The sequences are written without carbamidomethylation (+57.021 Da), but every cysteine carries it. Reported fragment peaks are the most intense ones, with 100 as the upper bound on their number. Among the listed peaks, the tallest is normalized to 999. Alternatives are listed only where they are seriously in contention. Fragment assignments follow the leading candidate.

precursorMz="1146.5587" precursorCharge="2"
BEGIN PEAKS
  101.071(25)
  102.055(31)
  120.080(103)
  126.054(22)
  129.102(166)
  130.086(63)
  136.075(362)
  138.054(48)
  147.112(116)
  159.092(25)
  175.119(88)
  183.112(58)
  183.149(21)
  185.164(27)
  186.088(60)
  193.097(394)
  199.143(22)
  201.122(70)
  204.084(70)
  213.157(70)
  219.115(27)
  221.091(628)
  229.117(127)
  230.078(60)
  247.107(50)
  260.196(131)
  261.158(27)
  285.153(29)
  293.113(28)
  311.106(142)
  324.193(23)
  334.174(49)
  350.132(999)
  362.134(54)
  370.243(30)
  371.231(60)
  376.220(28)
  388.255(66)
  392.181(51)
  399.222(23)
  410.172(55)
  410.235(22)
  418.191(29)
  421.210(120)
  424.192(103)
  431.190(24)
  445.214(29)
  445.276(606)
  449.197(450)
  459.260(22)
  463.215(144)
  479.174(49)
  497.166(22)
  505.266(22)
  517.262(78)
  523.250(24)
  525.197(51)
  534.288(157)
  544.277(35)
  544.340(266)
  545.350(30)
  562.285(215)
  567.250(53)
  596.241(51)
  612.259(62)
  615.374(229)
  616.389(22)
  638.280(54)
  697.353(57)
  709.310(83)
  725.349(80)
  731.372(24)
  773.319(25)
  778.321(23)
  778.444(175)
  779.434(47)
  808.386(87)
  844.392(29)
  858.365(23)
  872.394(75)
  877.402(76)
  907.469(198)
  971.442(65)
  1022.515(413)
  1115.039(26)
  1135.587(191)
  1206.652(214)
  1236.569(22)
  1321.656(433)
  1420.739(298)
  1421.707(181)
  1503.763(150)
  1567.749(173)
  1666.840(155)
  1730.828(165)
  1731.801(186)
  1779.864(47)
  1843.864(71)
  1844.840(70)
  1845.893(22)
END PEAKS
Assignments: 147.112: y_1 +K, 260.196: y_2 +L, 388.255: y_3 +Q, 445.276: y_4 +G, 544.340: y_5 +V, 615.374: y_6 +A, 778.444: y_7 +Y, 1022.515: y_9 +DE, 1135.587: y_10 +I, 1206.652: y_11 +A, 1321.656: y_12 +D, 1420.739: y_13 +V, 1567.749: y_14 +M[+15.9949], 1730.828: y_15 +Y, 221.091: b_2 +GY, 350.132: b_3 +E, 449.197: b_4 +V, 562.285: b_5 +L, 725.349: b_6 +Y, 872.394: b_7 +M[+15.9949], 971.442: b_8 +V, 129.102: y_1-H2O, 130.086: y_1-NH3, 370.243: y_3-H2O, 371.231: y_3-NH3, 1503.763: y_14-CH4SO, 431.190: b_4-H2O, 544.277: b_5-H2O, 808.386: b_7-CH4SO, 193.097: a_2, 534.288: a_5, 697.353: a_6, 844.392: a_7, 185.164: internal VL-CO, 186.088: internal GQ, 201.122: internal EV-CO, 213.157: internal VL, 229.117: internal EV, 285.153: internal VGQ, 293.113: internal YE, 311.106: internal YM[+15.9949], 334.174: internal YAV, 362.134: internal M[+15.9949]VD, 376.220: internal VLY, 392.181: internal YEV, 399.222: internal VDAI, 410.172: internal YM[+15.9949]V, 463.215: internal EYAV, 479.174: internal DEYA, 505.266: internal YEVL, 525.197: internal YM[+15.9949]VD, 101.071: immonium Q, 102.055: immonium E, 136.075: immonium Y
Rank 1: GYEVLYM[+15.9949]VDAIDEYAVGQLK - very high
Modified residues: oxidation on M7; Chemical formula: C104H158N22O34S; Monoisotopic mass: 2291.1032 Da; Error: -0.1 ppm; Matched intensity: 77%; Cleavages seen: 17 of 19; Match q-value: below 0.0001; Measured neutral mass: 2291.103 Da

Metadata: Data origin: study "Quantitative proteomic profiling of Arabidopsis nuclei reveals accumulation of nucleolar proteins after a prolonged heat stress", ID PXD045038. Source species: Arabidopsis thaliana. The study asks how heat stress changes the nuclear proteome of Arabidopsis seedlings. Nuclei were isolated from 15-day-old Col-0 seedlings at 22 °C, after 37 °C for 4 h or 24 h, and after 24 h recovery at 22 °C, with three biological replicates each, and analysed by label-free quantification. Enzymatic digestion was performed using trypsin. Tandem mass spectra were obtained on Q Exactive Plus.